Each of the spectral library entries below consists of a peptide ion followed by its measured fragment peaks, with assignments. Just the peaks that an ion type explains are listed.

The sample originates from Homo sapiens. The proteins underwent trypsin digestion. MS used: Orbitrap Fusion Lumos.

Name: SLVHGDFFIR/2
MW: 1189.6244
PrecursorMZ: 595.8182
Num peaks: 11
110.0708 48 imm(H)
120.0804 15 imm(F)
173.1279 84 a2
175.1185 39 y1
201.1228 42 b2
446.2266 100 y7++
495.7610 17 y8++
582.3407 22 y4
697.3654 12 y5
754.3870 88 y6
891.4457 71 y7
Chance of being right: 99%

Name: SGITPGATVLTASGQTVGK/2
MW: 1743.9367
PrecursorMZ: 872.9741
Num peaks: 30
155.0800 10 internal PG
204.1328 20 y2
215.1374 24 internal IT
226.1175 19 internal PGA
258.1434 34 b3
272.1595 13 internal GIT
303.2027 10 y3
327.1646 25 internal TPGA
331.1948 7 a4
341.1811 26 b4-H2O
359.1906 50 b4
404.2488 14 y4
426.2333 18 internal PGATV
539.3145 11 internal PGATVL
566.2876 8 b7-H2O
584.3016 8 b7
589.3298 13 y6
676.3594 32 y7
684.8787 8 y15-H2O++
685.3700 10 y15-NH3++
693.8787 39 y15++
747.3975 36 y8
848.4418 61 y9
961.5240 71 y10
1060.5919 28 y11
1161.6368 34 y12
1232.6733 10 y13
1289.6888 16 y14
1368.7253 9 y15-H2O
1386.7488 100 y15
Chance of being right: 99%

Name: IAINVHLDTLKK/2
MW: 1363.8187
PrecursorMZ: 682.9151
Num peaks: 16
129.1016 100 y1-H2O
130.0858 22 y1-NH3
147.1122 36 y1
157.1329 22 a2
185.1277 31 b2
275.2072 14 y2
327.2024 24 internal INV
489.3396 16 y4
534.3127 11 y9++
590.8553 21 y10++
604.3655 9 y5
626.3708 16 y11++
717.4473 20 y6
854.5054 42 y7
953.5745 19 y8
1067.6210 35 y9
Chance of being right: 99%

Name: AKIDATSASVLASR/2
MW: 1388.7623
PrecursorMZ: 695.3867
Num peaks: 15
175.1185 11 y1
183.1115 11 b2-NH3
200.1378 46 b2
262.1476 7 y2
295.2117 18 b3-H2O
313.2219 12 b3
428.2510 10 b4
632.3675 14 y6
659.8595 7 y13++
703.4048 17 y7
790.4361 36 y8
891.4819 44 y9
962.5156 36 y10
1077.5428 100 y11
1190.6254 79 y12
Chance of being right: 99%